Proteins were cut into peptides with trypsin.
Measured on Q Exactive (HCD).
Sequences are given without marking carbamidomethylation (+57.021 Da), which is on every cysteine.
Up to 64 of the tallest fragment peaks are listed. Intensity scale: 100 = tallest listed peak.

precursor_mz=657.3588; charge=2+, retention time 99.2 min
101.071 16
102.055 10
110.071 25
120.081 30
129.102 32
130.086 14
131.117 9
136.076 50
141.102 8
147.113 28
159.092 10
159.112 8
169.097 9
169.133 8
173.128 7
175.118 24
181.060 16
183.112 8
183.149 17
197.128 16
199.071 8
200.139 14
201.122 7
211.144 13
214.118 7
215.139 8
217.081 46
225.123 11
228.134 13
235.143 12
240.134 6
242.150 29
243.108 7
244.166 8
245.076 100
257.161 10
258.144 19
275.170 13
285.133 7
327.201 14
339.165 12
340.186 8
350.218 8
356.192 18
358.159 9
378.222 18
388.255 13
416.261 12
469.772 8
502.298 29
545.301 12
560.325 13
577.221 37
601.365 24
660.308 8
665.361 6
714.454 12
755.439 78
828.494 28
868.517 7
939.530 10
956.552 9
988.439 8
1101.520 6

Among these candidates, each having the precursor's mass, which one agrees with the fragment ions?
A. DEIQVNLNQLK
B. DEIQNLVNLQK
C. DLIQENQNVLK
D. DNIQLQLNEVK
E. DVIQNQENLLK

The answer is B. The number of matched b and y ions is 7 for A, 10 for B, 2 for C, 1 for D and 1 for E.

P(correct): 99%
Assigned peaks: 245.076 [b2], 217.081 [a2], 129.102 [y1-H2O], 502.298 [y4], 147.113 [y1], 828.494 [y7], 601.365 [y5], 258.144 [y2-NH3], 356.192 [int. IQN], 101.071 [immonium Q], 130.086 [y1-NH3], 327.201 [int. NLV], 275.170 [y2], 388.255 [y3], 714.454 [y6], 102.055 [immonium E], 939.530 [y8-NH3], 257.161 [y2-H2O], 956.552 [y8], 358.159 [b3]